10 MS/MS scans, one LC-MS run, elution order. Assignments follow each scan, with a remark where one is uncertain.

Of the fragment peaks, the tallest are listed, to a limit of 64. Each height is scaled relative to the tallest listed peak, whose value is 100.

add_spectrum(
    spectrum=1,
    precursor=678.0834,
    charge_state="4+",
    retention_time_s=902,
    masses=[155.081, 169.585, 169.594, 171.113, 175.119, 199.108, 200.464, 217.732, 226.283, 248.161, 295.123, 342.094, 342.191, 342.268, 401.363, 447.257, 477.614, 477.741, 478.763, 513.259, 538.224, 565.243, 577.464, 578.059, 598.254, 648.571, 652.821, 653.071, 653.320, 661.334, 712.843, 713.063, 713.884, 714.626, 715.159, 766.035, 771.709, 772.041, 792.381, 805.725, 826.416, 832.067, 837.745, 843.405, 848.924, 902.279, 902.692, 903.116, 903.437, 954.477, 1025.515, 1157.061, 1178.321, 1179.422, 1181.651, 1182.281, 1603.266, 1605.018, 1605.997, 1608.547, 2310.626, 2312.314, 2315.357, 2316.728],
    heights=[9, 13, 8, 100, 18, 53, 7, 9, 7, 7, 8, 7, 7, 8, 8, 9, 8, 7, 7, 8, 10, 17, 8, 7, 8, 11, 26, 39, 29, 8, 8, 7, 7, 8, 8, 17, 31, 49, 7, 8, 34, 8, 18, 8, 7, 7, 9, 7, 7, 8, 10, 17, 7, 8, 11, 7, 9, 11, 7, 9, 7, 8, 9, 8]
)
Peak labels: 248.161: y2; 447.257: y4; 826.416: y8; 954.477: y9; 477.741: y9++; 1025.515: y10; 513.259: y10++; 848.924: y17++; 1157.061: y23++; 771.709: y23+++; 837.745: y25+++; 652.821: y26++++; 199.108: b2; 712.843: b14-H2O++; 171.113: a2; 653.071: y26++++ 13C; 653.320: y26++++ 13C2; 772.041: y23+++ 13C
Sequences that fit: {"TPPTPSSHAHTQSIGGQAQGGQHAQTK": "90%"}
Monoisotopic mass: 2708.3015 Da
Mass error: +1.1 ppm
Species: Phaffia rhodozyma
Observed mass: 2708.304 Da

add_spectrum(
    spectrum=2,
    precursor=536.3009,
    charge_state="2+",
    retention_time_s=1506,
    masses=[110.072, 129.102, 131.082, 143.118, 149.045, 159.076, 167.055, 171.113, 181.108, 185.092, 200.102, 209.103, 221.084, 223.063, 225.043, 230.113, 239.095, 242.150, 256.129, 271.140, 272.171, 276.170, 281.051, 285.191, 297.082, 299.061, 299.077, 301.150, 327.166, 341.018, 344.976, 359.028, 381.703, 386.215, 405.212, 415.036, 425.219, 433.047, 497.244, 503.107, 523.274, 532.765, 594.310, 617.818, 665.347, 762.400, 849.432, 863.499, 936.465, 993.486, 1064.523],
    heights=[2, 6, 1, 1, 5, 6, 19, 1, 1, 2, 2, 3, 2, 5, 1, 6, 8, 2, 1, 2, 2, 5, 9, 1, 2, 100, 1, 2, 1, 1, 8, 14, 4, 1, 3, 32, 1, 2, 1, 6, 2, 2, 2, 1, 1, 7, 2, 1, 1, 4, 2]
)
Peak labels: 863.499: y8; 209.103: b2; 129.102: y1-H2O; 181.108: a2; 110.072: imm H
Sequences that fit: {"HALIYAGAQK": "60%"}
Observed mass: 1070.587 Da
Another precursor seems to contribute: TGAAAGLAGSSPAAHNPR (3+), giving 159.076: b2; 230.113: b3; 272.171: y2; 301.150: b4; 386.215: y3; 523.274: y4; 594.310: y5; 665.347: y6; 762.400: y7; 849.432: y8; 936.465: y9; 993.486: y10; 1064.523: y11

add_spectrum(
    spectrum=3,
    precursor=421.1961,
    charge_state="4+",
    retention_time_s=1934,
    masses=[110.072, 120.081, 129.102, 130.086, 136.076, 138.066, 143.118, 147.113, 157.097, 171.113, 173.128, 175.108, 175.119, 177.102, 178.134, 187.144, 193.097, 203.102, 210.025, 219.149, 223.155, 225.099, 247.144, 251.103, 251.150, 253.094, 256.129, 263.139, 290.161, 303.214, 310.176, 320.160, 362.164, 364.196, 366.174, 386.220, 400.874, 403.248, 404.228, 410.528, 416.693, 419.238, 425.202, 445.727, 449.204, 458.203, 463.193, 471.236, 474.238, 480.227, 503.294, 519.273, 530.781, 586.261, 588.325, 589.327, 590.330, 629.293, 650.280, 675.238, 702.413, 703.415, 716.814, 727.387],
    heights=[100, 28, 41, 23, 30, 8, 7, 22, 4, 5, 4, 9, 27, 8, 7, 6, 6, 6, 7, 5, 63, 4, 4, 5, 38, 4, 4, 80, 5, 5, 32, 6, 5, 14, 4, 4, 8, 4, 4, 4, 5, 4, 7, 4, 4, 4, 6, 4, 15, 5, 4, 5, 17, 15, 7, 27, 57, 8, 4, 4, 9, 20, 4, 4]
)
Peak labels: 147.113: y1; 310.176: y2; 425.202: y3; 629.293: y5; 480.227: y8++; 366.174: y9+++; 251.150: b2; 471.236: b4; 586.261: b5; 362.164: b6++; 463.193: b8++; 458.203: b12+++; 129.102: y1-H2O; 130.086: y1-NH3; 290.161: b3-H2O; 223.155: a2; 416.693: prec-H2O++++; 143.118: internal IG-CO; 171.113: internal IG; 225.099: internal HS; 253.094: internal DH; 449.204: internal IGYD; 110.072: imm H; 120.081: imm F; 136.076: imm Y
Sequences that fit: {"HIGYDHSDKGFDYK": "99%"}
Monoisotopic mass: 1680.7532 Da
Mass error: +1.2 ppm
Species: Phaffia rhodozyma
Observed mass: 1680.755 Da

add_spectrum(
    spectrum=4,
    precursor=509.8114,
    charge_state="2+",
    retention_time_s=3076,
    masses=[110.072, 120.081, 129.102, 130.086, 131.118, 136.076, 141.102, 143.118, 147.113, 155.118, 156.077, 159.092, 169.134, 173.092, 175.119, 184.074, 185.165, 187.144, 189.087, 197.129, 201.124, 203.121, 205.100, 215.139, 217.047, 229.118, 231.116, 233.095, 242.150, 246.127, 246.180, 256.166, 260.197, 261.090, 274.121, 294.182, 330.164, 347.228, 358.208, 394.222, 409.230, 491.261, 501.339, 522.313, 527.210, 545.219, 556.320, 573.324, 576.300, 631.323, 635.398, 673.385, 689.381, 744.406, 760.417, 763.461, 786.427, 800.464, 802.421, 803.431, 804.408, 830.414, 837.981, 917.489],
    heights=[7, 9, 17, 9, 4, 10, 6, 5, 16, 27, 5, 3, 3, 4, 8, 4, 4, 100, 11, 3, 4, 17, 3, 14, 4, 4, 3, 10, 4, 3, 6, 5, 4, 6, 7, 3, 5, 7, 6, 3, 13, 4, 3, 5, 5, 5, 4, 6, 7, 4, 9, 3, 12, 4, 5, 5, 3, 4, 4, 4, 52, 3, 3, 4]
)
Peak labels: 175.119: y1; 409.230: y3; 522.313: y4; 635.398: y5; 763.461: y6; 256.166: b3; 110.072: imm H
Sequences that fit: {"AALQLIPHR": "90%"}
Monoisotopic mass: 1017.6083 Da
Mass error: -0.1 ppm
Species: Phaffia rhodozyma
Observed mass: 1017.608 Da

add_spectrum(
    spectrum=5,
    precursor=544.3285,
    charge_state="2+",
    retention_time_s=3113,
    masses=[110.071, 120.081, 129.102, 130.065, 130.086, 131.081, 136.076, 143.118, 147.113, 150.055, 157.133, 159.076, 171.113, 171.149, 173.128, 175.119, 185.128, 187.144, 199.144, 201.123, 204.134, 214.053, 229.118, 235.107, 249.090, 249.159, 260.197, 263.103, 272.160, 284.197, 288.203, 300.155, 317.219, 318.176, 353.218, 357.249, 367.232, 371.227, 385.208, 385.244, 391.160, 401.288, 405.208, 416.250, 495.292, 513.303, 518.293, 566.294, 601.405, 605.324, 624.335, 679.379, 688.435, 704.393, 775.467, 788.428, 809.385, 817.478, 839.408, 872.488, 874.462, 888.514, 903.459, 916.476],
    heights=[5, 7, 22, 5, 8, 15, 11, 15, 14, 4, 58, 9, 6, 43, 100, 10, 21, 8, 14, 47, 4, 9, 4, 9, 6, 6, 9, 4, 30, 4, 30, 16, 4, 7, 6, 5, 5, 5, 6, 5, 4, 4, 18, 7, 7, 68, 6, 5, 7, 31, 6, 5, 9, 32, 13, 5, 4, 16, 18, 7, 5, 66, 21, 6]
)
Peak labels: 175.119: y1; 288.203: y2; 401.288: y3; 601.405: y5; 688.435: y6; 775.467: y7; 199.144: b2; 872.488: y8-NH3; 171.149: a2
Sequences that fit: {"VVNSSSIILR": "90%"}
Monoisotopic mass: 1086.6397 Da
Mass error: +2.5 ppm
Species: Phaffia rhodozyma
Observed mass: 1086.642 Da
Another precursor seems to contribute: TVALVSISGNK (2+), giving 147.113: y1; 201.123: b2; 272.160: b3; 318.176: y3; 385.244: b4; 405.208: y4; 518.293: y5; 605.324: y6; 704.393: y7; 817.478: y8; 888.514: y9

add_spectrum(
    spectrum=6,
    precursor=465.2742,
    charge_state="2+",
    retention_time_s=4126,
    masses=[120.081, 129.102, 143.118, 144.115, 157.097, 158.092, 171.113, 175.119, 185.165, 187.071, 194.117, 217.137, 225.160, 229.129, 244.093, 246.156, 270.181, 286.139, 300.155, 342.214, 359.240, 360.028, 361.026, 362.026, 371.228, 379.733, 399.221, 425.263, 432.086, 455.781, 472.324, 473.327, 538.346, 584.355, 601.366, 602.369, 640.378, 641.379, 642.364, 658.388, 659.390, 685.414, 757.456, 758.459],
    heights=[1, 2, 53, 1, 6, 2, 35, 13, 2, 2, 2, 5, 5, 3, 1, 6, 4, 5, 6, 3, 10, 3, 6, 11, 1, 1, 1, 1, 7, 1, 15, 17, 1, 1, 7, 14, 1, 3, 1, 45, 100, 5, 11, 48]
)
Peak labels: 175.119: y1; 425.263: y3; 538.346: y4; 685.414: y5; 158.092: y1-NH3; 217.137: a2; 120.081: imm F
Sequences that fit: {"MIFLLHR": "85%"}
Monoisotopic mass: 928.5317 Da
Mass error: +2.3 ppm
Species: Phaffia rhodozyma
Observed mass: 928.534 Da
Another precursor seems to contribute: GLVGEIIAR (2+), giving 171.113: b2; 246.156: y2; 270.181: b3; 359.240: y3; 472.324: y4; 601.366: y5; 658.388: y6; 757.456: y7

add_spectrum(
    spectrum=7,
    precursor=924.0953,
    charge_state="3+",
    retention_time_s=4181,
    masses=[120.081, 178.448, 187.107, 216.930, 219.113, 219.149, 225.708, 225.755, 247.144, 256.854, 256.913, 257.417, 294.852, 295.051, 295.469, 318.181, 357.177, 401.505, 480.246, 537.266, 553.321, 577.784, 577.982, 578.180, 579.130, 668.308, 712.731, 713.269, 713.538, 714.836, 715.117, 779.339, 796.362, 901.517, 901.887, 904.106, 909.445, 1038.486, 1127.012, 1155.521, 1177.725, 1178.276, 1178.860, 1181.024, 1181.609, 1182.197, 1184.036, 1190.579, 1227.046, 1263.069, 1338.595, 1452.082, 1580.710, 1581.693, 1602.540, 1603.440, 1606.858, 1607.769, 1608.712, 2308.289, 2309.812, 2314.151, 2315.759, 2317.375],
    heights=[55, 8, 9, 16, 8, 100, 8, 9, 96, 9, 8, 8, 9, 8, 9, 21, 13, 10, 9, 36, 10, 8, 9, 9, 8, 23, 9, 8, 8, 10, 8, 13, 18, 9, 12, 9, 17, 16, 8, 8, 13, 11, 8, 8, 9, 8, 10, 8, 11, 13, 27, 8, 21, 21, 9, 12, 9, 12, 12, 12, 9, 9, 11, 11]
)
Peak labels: 480.246: y4; 537.266: y5; 668.308: y6; 796.362: y7; 909.445: y8; 1038.486: y9; 1338.595: y13; 1580.710: y17; 1227.046: y26++; 247.144: b2; 318.181: b3; 1190.579: b12; 779.339: y7-NH3; 219.149: a2; 219.113: internal FA; 120.081: imm F
Sequences that fit: {"VFASGGGGDSLK[+114.0429]GGGAGGGEEIQMGGFEK": "90%"}
Monoisotopic mass: 2769.2664 Da
Mass error: -0.8 ppm
Species: Phaffia rhodozyma
Observed mass: 2769.264 Da

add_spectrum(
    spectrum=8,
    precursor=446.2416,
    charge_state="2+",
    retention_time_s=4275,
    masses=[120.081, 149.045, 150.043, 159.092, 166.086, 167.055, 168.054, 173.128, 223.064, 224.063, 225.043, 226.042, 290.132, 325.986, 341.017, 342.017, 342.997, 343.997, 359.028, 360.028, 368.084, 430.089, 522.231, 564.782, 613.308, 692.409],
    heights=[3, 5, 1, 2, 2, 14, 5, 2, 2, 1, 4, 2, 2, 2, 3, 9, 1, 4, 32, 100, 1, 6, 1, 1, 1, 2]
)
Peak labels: 290.132: a2; 159.092: imm W
Sequences that fit: {"MWNLISK": "60%"}
Observed mass: 890.469 Da

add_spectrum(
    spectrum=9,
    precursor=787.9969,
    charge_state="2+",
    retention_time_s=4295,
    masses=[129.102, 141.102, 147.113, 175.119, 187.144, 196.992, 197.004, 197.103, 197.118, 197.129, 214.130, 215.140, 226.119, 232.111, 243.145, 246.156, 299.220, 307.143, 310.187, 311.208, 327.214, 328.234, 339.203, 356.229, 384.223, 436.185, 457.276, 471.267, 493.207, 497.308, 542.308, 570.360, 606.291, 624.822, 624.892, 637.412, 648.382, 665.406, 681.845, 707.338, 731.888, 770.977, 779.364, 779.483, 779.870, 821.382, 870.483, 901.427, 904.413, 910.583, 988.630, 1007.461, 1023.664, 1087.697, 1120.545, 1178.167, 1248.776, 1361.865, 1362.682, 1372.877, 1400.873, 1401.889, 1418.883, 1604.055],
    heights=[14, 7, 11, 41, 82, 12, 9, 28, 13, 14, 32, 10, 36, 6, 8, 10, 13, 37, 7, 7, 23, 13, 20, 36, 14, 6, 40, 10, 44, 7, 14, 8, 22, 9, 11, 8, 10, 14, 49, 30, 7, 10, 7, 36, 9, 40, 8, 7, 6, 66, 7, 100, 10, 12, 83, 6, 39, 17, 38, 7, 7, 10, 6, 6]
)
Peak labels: 175.119: y1; 246.156: y2; 910.583: y7; 1023.664: y8; 1248.776: y10; 624.892: y10++; 1361.865: y11; 214.130: b2; 327.214: b3; 665.406: b6; 988.630: b9; 1087.697: b10; 1400.873: b12; 471.267: y3-NH3; 197.103: b2-NH3; 310.187: b3-NH3; 648.382: b6-NH3; 299.220: a3; 637.412: a6; 1372.877: a12; 779.483: prec-NH3++; 339.203: internal LPQ
Sequences that fit: {"GRLPQIPLIVK[+114.0429]AR": "99%"}
Monoisotopic mass: 1573.9780 Da
Mass error: +0.8 ppm
Species: Phaffia rhodozyma
Observed mass: 1573.979 Da

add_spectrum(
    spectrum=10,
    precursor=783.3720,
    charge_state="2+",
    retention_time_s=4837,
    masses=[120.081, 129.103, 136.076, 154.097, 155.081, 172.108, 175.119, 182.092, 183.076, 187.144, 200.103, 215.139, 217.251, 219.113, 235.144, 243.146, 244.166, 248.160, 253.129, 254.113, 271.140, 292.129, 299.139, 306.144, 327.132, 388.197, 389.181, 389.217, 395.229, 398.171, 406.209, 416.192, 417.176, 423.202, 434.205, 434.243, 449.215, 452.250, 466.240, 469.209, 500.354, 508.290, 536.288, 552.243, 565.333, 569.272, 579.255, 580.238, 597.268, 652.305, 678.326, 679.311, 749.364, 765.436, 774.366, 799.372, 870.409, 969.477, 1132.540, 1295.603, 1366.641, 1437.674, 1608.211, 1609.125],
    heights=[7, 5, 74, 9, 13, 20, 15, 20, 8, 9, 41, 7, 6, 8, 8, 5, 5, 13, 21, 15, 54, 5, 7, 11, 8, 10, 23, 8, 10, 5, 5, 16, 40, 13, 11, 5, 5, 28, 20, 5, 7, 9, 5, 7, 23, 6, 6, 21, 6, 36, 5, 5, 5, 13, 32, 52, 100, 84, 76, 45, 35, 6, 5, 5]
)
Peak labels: 175.119: y1; 466.240: y4; 652.305: y6; 799.372: y7; 870.409: y8; 969.477: y9; 1132.540: y10; 1295.603: y11; 1366.641: y12; 1437.674: y13; 200.103: b2; 271.140: b3; 434.205: b4; 597.268: b5; 449.215: y4-NH3; 182.092: b2-H2O; 183.076: b2-NH3; 253.129: b3-H2O; 254.113: b3-NH3; 416.192: b4-H2O; 417.176: b4-NH3; 579.255: b5-H2O; 580.238: b5-NH3; 678.326: b6-H2O; 679.311: b6-NH3; 749.364: b7-H2O; 172.108: a2; 243.146: a3; 406.209: a4; 569.272: a5; 774.366: prec-H2O++; 219.113: internal AF; 292.129: internal YGA; 299.139: internal YY-CO; 306.144: internal AAY; 327.132: internal YY; 398.171: internal AYY; 469.209: internal AAYY; 120.081: imm F; 136.076: imm Y
Sequences that fit: {"QAAYYVAFGEYGAR": "99%"}
Monoisotopic mass: 1564.7310 Da
Mass error: -1.0 ppm
Species: Phaffia rhodozyma
Observed mass: 1564.729 Da

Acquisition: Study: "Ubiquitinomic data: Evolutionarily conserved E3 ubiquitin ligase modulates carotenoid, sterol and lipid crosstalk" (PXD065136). The origin of the sample is Phaffia rhodozyma. The study asks how the E3 ubiquitin ligase PTR1 regulates carotenoid, sterol and lipid metabolism in the astaxanthin-producing yeast Xanthophyllomyces dendrorhous. Ubiquitinated peptides from wild-type strain CBS 6938 cells were compared with those from a PTR1-disrupted mutant. Conditions of this sample: strain: CBS 6938; material: cells; time: 12 h culture; extract: K-ε-GG ubiquitin remnant peptide enrichment. Cleaved with trypsin. Instrument: Q Exactive HF-X (fragmentation by HCD).